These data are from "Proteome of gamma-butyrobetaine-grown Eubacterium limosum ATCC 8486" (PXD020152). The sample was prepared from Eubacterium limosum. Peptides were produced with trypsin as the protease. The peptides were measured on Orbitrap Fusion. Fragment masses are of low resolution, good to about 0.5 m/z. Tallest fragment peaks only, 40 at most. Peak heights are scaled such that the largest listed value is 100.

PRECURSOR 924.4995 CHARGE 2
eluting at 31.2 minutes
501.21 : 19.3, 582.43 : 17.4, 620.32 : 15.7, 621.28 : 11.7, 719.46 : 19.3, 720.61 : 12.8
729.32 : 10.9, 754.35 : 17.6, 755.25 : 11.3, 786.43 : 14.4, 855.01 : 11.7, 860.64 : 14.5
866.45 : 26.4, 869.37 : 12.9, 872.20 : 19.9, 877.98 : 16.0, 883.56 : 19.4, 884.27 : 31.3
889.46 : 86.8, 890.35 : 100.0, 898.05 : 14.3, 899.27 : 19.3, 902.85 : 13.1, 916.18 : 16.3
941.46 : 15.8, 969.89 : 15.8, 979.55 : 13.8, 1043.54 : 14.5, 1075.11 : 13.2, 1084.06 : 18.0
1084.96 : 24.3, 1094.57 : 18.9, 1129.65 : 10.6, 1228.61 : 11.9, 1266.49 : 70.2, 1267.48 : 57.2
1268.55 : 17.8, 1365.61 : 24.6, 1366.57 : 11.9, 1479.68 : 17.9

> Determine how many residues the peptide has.
16 residues in total.

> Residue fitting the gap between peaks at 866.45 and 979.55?
A residue mass of 113.08, that of leucine or isoleucine (L/I), matches the observed gap of 113.10.

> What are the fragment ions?
y4-H2O = 501.21; b5 = 582.43; y5 = 620.32; y6 = 719.46; b7 = 754.35; y15++ = 860.64; y7 = 866.45; b8 = 869.37; y8 = 979.55; y9 = 1094.57; b10 = 1129.65; b11 = 1228.61; y11 = 1266.49; y11 M+1 = 1267.48; y12 = 1365.61; y12 M+1 = 1366.57

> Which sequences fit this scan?
KIQLVGDDLFVTNTER [99%]

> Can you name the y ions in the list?
y5, y6, y7, y8, y9, y11, y12 and y15.

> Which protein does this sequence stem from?
Enolase (eno, A0ABT5UN85), residues 308 to 323.

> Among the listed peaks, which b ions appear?
b5, b7, b8, b10 and b11.